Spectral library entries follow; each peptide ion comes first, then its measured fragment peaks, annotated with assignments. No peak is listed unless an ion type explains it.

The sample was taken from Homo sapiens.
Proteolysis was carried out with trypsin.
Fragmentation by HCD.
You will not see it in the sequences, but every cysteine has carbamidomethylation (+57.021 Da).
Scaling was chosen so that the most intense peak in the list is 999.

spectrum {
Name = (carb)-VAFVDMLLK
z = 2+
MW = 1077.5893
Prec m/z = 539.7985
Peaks
120.08 759 (Imm-F)
129.10 213 (y1-H2O)
130.09 90 (y1-NH3)
143.08 999 (b1)
147.11 103 (y1)
191.12 94 (AF-CO internal)
214.12 526 (b2)
219.11 67 (AF internal)
219.15 74 (FV-CO internal)
247.14 56 (FV internal)
260.19 219 (y2)
346.14 56 (VDM internal)
360.16 338 (DML internal)
361.18 82 (b3)
362.17 122 (FVD internal)
373.28 105 (y3)
433.20 82 (AFVD internal)
473.24 63 (DMLL internal)
504.32 336 (y4)
619.35 544 (y5)
718.41 623 (y6)
865.48 632 (y7)
936.51 505 (y8)
}
Match confidence: 0.99